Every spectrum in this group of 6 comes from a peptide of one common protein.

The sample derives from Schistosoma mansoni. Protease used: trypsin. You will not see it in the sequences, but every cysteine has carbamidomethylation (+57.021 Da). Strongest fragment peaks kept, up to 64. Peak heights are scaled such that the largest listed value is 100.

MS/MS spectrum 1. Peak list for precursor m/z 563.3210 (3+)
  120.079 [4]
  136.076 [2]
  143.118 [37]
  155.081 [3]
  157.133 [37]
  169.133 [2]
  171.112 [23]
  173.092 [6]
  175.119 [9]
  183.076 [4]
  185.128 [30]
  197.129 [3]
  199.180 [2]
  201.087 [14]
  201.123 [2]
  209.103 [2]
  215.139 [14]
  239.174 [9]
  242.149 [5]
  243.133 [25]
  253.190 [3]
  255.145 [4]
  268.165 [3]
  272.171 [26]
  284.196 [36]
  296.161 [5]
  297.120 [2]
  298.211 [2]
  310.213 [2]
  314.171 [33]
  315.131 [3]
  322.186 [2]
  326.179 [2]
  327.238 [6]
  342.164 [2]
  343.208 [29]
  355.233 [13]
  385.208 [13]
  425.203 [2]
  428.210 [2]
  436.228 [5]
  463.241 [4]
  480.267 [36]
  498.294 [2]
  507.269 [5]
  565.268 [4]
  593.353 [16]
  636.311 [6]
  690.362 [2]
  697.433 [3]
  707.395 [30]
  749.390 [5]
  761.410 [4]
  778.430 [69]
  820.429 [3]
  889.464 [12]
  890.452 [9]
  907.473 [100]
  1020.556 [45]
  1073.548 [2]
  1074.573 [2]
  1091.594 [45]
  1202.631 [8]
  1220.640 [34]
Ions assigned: y8 (907.47), y7 (778.43), y9 (1020.56), y10 (1091.59), a2 (143.12), int(LA-CO) (157.13), y4 (480.27), b3 (284.20), y11 (1220.64), int(AIE) (314.17), int(LA) (185.13), y6 (707.40), y3 (343.21), y2 (272.17), int(IE) (243.13), b2 (171.11), y5 (593.35), int(IE-CO) (215.14), int(EA) (201.09), b4 (355.23), int(AIEA) (385.21), y8-H2O (889.46), y1 (175.12), y8-NH3 (890.45), y11-H2O (1202.63), a4 (327.24), int(EA-CO) (173.09), int(ANLH) (436.23), int(AIE-H2O) (296.16), int(EA-H2O) (183.08), y2-NH3 (255.15), y4-NH3 (463.24), y7-NH3 (761.41), int(EAN) (315.13), int(HA) (209.10), y10-NH3 (1074.57), int(IEAN) (428.21), y3-NH3 (326.18), y6-NH3 (690.36), int(LLA) (298.21), int(EAN-H2O) (297.12), int(LHA) (322.19)
Putative peptide: GLLAIEAIEANLHAPR (99%)

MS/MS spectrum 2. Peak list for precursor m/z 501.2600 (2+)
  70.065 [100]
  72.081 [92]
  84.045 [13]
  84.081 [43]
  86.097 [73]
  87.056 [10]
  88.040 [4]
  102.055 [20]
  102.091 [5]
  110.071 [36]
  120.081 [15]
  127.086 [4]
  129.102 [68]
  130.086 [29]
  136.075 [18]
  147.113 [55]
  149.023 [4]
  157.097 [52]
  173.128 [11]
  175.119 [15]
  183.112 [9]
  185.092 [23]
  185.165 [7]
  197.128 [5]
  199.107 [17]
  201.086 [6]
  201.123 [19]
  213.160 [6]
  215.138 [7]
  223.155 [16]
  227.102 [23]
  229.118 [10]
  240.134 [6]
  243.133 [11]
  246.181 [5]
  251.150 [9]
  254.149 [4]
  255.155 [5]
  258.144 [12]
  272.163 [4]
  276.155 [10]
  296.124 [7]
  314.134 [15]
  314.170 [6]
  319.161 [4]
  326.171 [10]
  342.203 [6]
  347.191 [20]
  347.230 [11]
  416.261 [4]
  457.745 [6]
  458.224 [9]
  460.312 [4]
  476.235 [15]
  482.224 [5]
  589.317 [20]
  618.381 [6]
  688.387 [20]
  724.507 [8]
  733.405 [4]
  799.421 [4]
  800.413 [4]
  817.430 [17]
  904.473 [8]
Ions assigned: imm(P) (70.07), imm(V) (72.08), imm(L/I) (86.10), y1-H2O (129.10), y1 (147.11), a2 (157.10), imm(K-NH3) (84.08), y1-NH3 (130.09), b2 (185.09), int(PE) (227.10), imm(E) (102.06), y3 (347.19), y6 (688.39), y5 (589.32), int(EV-CO) (201.12), int(PE-CO) (199.11), y7 (817.43), y4 (476.24), b3 (314.13), imm(E-H2O) (84.05), y2-H2O (258.14), int(IE) (243.13), int(PEV) (326.17), y2 (276.16), int(EV) (229.12), y4-H2O (458.22), int(VI-CO) (185.17), b3-H2O (296.12), int(IE-CO) (215.14), int(EA) (201.09), y8++ (457.75), int(EVI) (342.20), int(IEA) (314.17), int(VI) (213.16), y7-H2O (799.42)
Putative peptide: SPEVIEAEK (99%)

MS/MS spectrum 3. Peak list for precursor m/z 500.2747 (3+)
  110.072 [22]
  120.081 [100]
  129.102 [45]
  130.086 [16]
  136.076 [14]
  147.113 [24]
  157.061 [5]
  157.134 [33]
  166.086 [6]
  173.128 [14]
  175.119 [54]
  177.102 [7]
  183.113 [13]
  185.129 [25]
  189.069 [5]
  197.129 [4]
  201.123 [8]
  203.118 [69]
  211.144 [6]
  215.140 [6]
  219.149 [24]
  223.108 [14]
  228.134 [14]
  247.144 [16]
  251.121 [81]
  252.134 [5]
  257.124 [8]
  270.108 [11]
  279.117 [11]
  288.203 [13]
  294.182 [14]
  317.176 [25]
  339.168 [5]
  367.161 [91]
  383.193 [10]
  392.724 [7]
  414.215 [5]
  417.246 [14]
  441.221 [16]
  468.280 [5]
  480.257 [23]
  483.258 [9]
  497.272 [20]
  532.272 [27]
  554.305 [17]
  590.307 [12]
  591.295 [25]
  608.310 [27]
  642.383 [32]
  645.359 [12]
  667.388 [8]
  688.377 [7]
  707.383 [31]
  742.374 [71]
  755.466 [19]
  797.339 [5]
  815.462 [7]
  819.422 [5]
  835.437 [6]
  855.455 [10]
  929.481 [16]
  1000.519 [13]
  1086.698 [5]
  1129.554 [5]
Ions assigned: imm(F) (120.08), int(PPGD) (367.16), y1-H2O (129.10), a2 (157.13), y5 (707.38), y8++ (532.27), y4 (608.31), b2 (185.13), y4-NH3 (591.30), y1 (147.11), y3 (480.26), y1-NH3 (130.09), y2 (294.18), y4-H2O (590.31), int(PGD) (270.11), y6 (835.44), int(PPG) (252.13)
Putative peptide: IAPPGDLQVQWFK (99%)

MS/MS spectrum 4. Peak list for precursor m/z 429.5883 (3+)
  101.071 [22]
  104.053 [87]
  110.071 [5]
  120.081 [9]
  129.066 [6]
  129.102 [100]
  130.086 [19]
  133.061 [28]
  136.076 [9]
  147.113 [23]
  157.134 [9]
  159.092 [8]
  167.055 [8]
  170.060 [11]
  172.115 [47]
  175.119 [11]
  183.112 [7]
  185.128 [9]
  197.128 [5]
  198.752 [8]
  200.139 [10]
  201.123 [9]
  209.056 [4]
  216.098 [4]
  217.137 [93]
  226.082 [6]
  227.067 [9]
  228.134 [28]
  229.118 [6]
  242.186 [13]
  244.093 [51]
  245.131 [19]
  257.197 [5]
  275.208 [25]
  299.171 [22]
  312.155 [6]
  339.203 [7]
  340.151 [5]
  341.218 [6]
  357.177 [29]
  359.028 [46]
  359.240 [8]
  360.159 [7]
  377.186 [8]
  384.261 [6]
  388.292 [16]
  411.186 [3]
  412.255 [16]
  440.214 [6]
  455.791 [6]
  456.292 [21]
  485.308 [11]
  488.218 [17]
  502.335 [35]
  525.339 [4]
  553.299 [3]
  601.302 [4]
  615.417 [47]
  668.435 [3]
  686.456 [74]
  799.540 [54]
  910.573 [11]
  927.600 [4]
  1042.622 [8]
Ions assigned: y1-H2O (129.10), a2 (217.14), imm(M) (104.05), y6 (686.46), y7 (799.54), int(DQ) (244.09), y5 (615.42), y4 (502.34), int(LDQ) (357.18), int(LN) (228.13), y2 (275.21), y1 (147.11), imm(Q) (101.07), int(ALN) (299.17), b2 (245.13), y1-NH3 (130.09), b4 (488.22), int(LALN) (412.26), y3 (388.29), int(LK) (242.19), y4-NH3 (485.31), y8-NH3 (910.57), int(LN-CO) (200.14), int(LD-CO) (201.12), int(LA) (185.13), int(LA-CO) (157.13), y9 (1042.62), b3 (360.16), int(LNL) (341.22), int(LD) (229.12), y8-NH3++ (455.79), y2-H2O (257.20), int(DQ-CO) (216.10), y8 (927.60), b5 (601.30)
Putative peptide: MLDQLALNLKK (99%)

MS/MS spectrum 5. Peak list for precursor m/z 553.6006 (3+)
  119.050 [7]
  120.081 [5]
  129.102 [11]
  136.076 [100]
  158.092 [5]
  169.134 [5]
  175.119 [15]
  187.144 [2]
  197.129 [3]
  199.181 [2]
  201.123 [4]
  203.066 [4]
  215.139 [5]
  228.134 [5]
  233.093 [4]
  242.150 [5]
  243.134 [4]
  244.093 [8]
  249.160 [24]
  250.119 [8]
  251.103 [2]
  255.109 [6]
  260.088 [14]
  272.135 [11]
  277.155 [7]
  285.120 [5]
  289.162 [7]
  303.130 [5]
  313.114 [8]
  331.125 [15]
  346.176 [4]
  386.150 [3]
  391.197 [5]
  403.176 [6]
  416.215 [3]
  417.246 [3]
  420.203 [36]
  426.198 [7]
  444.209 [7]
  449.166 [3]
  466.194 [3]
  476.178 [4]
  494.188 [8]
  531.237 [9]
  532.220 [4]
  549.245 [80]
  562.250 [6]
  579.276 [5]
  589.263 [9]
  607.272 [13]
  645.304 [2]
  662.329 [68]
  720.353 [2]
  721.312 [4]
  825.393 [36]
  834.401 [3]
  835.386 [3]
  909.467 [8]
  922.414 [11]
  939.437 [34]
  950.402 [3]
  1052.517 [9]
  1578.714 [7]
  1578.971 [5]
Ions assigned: imm(Y) (136.08), y4 (549.25), y5 (662.33), y6 (825.39), y3 (420.20), y7 (939.44), a2 (249.16), y1 (175.12), int(SDGA) (331.13), int(SDG) (260.09), b6 (607.27), y7-NH3 (922.41), y2-NH3 (272.14), y4-H2O (531.24), b6-H2O (589.26), y8 (1052.52), int(DGA) (244.09), b2 (277.16), y2 (289.16), y3-NH3 (403.18), a6 (579.28), int(INY) (391.20), int(GAI) (242.15), int(IN) (228.13), int(LE-CO) (215.14), y1-NH3 (158.09), int(YS-H2O) (233.09), int(LE) (243.13), int(SD) (203.07), y4-NH3 (532.22), b3-H2O (346.18), b8 (834.40), int(YS) (251.10), b7 (720.35), y5-NH3 (645.30)
Putative peptide: IYSDGAINYLEMNR (99%)

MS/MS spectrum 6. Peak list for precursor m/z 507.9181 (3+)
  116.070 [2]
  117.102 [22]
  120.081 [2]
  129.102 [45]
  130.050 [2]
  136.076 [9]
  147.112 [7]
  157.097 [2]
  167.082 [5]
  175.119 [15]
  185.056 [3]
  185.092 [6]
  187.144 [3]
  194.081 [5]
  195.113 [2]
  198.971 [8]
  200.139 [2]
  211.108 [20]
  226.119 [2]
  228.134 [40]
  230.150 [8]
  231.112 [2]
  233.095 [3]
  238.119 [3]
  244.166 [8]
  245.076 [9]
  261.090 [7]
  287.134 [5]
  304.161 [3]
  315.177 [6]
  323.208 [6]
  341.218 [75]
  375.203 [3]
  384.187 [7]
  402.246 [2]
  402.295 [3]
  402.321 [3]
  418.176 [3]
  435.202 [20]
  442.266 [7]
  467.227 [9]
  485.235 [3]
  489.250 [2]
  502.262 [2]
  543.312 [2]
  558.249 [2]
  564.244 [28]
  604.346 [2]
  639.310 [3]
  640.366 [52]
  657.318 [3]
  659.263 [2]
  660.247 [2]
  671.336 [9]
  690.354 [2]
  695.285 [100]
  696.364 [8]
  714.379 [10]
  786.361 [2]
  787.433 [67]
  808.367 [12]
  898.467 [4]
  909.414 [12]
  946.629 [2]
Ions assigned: y5 (695.29), y4 (564.24), y3 (435.20), y1 (175.12), y7 (909.41), y6 (808.37), b7 (714.38), b7-H2O (696.36), b2 (230.15), int(PSAQ) (384.19), y2-NH3 (287.13), y2 (304.16), int(PSAQT) (485.24), y3-NH3 (418.18)
Putative peptide: TKPSAQTIMEMER (99%)

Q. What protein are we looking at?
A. Putative titin (G4V6G9).

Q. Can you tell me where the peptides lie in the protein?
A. IAPPGDLQVQWFK (44-56), GLLAIEAIEANLHAPR (402-417), IYSDGAINYLEMNR (619-632), TKPSAQTIMEMER (702-714), SPEVIEAEK (725-733), MLDQLALNLKK (734-744).

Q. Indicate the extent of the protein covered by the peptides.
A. Sequence coverage: 76/760 residues, 10%.